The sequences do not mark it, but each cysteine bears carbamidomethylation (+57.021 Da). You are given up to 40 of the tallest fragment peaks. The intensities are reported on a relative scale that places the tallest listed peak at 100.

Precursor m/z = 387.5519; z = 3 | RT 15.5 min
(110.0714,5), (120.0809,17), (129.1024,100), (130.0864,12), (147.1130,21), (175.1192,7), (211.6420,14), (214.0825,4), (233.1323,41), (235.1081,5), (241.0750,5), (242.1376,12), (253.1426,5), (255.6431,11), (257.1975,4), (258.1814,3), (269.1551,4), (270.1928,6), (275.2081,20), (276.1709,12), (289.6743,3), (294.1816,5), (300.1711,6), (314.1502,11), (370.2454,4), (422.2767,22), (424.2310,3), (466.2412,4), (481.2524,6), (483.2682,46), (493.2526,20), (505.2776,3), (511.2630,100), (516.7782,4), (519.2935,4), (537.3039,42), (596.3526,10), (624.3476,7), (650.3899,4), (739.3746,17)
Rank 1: RID[Dehydrated]GSLDFKK
How sure: medium, 75%
Not ruled out: RIDGS[Dehydrated]LDFKK, very low, 10%
Species: Mus musculus
Identified fragments under the best match: immonium F (120.08); y1-18 (129.10); y1-17 (130.09); y1 (147.11); y3^2 (211.64); y2-18 (257.20); y2-17 (258.18); y4^2 (269.16); b2 (270.19); y2 (275.21); int(FK) (276.17); y3 (422.28); b4 (424.23); a5 (483.27); b5-18 (493.25); b5 (511.26); y4-18 (519.29); y4 (537.30); a6 (596.35); b6 (624.35); y5 (650.39); b7 (739.37)

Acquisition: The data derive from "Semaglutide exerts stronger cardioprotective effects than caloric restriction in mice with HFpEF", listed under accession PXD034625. The sample was sourced from Mus musculus. Recorded for this sample: material: blood plasma. Enzyme used for proteolysis: trypsin. Fragmentation was carried out by HCD.